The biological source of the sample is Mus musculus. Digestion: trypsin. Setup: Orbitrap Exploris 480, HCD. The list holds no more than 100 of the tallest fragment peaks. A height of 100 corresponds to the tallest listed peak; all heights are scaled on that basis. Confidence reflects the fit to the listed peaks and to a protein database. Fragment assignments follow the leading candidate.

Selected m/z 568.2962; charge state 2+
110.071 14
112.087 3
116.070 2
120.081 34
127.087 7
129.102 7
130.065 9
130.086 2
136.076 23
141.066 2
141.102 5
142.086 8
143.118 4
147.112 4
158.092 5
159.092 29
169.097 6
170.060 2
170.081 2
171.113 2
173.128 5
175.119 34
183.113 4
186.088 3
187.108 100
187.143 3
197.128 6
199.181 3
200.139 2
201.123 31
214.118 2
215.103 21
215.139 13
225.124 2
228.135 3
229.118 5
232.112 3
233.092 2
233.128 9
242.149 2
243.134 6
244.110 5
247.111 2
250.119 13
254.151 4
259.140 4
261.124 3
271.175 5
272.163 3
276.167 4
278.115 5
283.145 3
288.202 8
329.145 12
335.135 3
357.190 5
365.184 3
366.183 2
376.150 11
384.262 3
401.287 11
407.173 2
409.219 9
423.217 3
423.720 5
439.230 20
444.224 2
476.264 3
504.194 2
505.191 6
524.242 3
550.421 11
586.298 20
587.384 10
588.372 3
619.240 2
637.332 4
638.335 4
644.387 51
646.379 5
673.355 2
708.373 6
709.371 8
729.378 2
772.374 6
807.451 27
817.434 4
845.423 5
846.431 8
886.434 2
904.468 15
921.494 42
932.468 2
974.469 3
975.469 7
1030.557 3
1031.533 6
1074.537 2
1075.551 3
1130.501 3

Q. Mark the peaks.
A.
y1 +R	175.12
y2 +I	288.20
y3 +L	401.29
y5 +GW	644.39
y6 +Y	807.45
y7 +N	921.49
b2 +DV	215.10
b3 +N	329.15
y1-17	158.09
y2-17	271.18
y3-17	384.26
y7-17	904.47
a2	187.11
int VN	214.12
int GW	244.11
int NY-28	250.12
int NY	278.12
int NYG	335.14
int GWL	357.19
int YGW	407.17
immonium R-17	112.09
immonium Y	136.08
immonium W	159.09

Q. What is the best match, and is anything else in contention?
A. DVNYGWLIR [0.99]
Probably mixed in: DLQGLTVEHAIDSFR [z=3] - b2 229.12, y3 409.22, y4 524.24, y5 637.33, y7 845.42, y8 974.47